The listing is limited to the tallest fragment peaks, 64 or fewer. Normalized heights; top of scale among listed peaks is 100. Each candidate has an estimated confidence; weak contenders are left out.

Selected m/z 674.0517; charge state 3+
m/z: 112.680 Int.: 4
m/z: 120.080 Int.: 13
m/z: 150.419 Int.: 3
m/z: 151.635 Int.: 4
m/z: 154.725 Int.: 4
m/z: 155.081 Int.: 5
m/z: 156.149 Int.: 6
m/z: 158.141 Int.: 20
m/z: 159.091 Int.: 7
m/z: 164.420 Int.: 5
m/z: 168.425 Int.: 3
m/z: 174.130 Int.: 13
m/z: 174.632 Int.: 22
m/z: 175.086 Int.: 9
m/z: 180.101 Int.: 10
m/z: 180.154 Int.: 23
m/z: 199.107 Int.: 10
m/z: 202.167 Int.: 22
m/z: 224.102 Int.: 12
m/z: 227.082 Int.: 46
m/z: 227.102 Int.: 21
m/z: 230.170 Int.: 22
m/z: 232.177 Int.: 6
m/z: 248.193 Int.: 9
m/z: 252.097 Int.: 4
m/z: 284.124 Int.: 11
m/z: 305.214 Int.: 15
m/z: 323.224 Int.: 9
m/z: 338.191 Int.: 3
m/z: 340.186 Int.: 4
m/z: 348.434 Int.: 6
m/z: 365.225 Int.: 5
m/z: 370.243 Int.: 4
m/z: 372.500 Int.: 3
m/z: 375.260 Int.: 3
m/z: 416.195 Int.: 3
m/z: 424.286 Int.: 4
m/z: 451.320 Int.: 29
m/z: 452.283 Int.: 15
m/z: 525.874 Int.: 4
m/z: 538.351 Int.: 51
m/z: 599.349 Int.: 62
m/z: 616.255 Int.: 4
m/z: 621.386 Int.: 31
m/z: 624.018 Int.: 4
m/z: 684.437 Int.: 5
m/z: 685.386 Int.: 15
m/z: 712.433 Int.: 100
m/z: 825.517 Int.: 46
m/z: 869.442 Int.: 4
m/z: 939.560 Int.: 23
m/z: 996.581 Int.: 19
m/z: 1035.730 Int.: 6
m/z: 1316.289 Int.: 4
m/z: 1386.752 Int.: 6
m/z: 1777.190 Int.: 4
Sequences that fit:
  [TMTpro]-FFLINGPEIM[Oxidation]SK[TMTpro]: confident, 99%
Modified residues: a TMTpro tag on the N-terminus, oxidation on M10 and a TMTpro tag on K12; Chemical formula: C82[13C]14H152N16[15N]4O24S; Error: -1.4 ppm; Explained intensity: 60%; Precursor neutral mass: 2019.133 Da; Specificity: one end was not made by the enzyme; Order not shown by the fragments: P7-I9
Fragment annotation: Imm-F = 120.080, int(GP) = 155.081, int(PE-CO) = 199.107, int(PE) = 227.102, int(GPE) = 284.124, cleaved tag = 305.214, int(PEI) = 340.186, a1 = 424.286, y1 = 451.320, b1 = 452.283, y2 = 538.351, b2 = 599.349, y3-CH4SO = 621.386, a3 = 684.437, y3 = 685.386, b3 = 712.433, b4 = 825.517, b5 = 939.560, b6 = 996.581

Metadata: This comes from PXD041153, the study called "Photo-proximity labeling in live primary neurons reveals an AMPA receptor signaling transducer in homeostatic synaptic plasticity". The sample was prepared from Rattus norvegicus. Antibody-directed photo-proximity biotinylation in live neurons, streptavidin enrichment, digestion, TMT labelling and fractionation; nanoLC C18 120 min gradient on Orbitrap Exploris 480 with FAIMS (-50/-57/-64 V), positive DDA, HCD. Sample details: material: primary neurons. Digested with trypsin. Tandem mass spectra were obtained on Orbitrap Exploris 480. The software merged each recognised isotope cluster into one peak at charge 1.